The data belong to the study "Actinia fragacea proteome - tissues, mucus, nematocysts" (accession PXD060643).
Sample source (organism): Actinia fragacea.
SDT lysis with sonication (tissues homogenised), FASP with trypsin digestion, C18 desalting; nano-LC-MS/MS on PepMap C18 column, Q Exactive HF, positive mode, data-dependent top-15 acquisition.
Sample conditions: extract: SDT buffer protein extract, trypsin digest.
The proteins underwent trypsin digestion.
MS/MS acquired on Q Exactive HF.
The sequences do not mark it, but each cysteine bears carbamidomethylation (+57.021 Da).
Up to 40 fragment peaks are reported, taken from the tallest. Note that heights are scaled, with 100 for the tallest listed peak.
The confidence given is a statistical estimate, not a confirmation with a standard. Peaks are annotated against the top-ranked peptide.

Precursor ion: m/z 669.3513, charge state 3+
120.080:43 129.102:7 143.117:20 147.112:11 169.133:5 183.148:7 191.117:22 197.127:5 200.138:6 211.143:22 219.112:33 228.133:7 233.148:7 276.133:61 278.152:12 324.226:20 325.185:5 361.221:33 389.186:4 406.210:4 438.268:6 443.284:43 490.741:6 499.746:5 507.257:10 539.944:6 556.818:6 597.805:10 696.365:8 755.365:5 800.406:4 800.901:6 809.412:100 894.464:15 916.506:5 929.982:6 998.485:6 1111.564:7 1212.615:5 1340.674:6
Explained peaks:
147.112 y1
278.152 y2
406.210 y3
507.257 y4
696.365 y13++
809.412 y15++
894.464 y17++
929.982 y18++
219.112 b2
276.133 b3
129.102 y1-H2O
389.186 y3-NH3
800.406 y15-H2O++
800.901 y15-NH3++
755.365 b8-H2O
191.117 a2
183.148 int(IP-CO)
211.143 int(IP)
120.080 imm(F)
Best candidate: FAGIPETGRVDAATITQMK, almost certain, 99%
Mods: none
Elemental formula: C87H144N24O28S
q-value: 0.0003
Observed mass: 2005.032 Da
Stretches of unproven order: P5-E6, T7-I15